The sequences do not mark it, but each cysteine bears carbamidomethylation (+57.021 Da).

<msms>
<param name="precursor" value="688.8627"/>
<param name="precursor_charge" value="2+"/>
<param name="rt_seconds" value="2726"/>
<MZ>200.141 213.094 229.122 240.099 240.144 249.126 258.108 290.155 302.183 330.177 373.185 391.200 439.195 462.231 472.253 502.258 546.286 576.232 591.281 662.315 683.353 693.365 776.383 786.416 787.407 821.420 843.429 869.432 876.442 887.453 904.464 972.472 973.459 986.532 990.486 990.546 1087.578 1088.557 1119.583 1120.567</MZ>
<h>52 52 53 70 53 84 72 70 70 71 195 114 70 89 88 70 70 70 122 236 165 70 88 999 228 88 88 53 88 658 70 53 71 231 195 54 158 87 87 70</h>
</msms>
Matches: {"AAFTVTPGSEQIR": "fairly high, 90%"}
Mods: none | Formula: C60H97N17O20 | Calculated monoisotopic mass: 1375.7096 Da | Mass error: +0.9 ppm | Intensity explained: 37% | Bonds covered: 3 of 12 | Neutral mass: 1375.711 Da | Residues whose order the peaks leave open: A1-F3, V5-T6, P7-R13
Annotated peaks:
240.10	internal-EQ-H2O
249.13	internal-FT
258.11	internal-EQ
373.19	b4-H2O+
391.20	b4+
472.25	b5-H2O+
786.42	y7+
986.53	y9+
1087.58	y10+

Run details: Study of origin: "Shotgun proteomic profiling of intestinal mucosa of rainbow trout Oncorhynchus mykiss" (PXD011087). The sample was taken from Oncorhynchus mykiss. The sample: material: posterior intestinal mucosa; treatment: mock exposure (sterile tryptic soya broth); time: 3 days post exposure; extract: FASP tryptic digest. Peptides were generated by digestion with trypsin. Instrument = TripleTOF 5600.